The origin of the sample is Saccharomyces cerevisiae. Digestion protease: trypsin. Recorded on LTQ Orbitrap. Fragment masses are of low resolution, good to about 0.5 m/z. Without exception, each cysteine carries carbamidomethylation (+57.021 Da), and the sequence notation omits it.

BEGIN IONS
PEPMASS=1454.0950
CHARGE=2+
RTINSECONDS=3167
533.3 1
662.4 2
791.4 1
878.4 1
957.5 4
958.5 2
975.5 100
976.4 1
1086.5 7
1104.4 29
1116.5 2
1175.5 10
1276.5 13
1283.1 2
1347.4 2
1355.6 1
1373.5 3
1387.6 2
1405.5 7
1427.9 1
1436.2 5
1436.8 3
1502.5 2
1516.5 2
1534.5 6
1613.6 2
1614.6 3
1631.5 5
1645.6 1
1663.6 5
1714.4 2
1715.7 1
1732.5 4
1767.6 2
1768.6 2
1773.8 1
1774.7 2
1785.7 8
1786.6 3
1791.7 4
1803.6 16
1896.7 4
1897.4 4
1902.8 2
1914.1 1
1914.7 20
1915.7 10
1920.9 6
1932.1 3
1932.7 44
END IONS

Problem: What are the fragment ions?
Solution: y5 = 662.4; y8 +PSE = 975.5; y9 +E = 1104.4; y10 +A = 1175.5; y11 +T = 1276.5; y12 +E = 1405.5; y13 +E = 1534.5; y14 +E = 1663.6; y15 +Q = 1791.7; y16 +E = 1920.9; y22++ = 1283.1; b10 = 1116.5; b12 +QE = 1373.5; b14 +EE = 1631.5; b15 +T = 1732.5; b16 +A = 1803.6; b17 +E = 1932.7; y8-H2O = 957.5; y9-H2O = 1086.5; y12-H2O = 1387.6; y14-H2O = 1645.6; y15-NH3 = 1774.7; y16-H2O = 1902.8; b12-H2O = 1355.6; b14-H2O = 1613.6; b14-NH3 = 1614.6; b16-H2O = 1785.7; b17-H2O = 1914.7; y8-H2O isotope = 958.5; y8 isotope = 976.4

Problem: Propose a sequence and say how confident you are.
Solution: VNEQETSAQEQEEETAEPSEENEDR
Estimated confidence: confident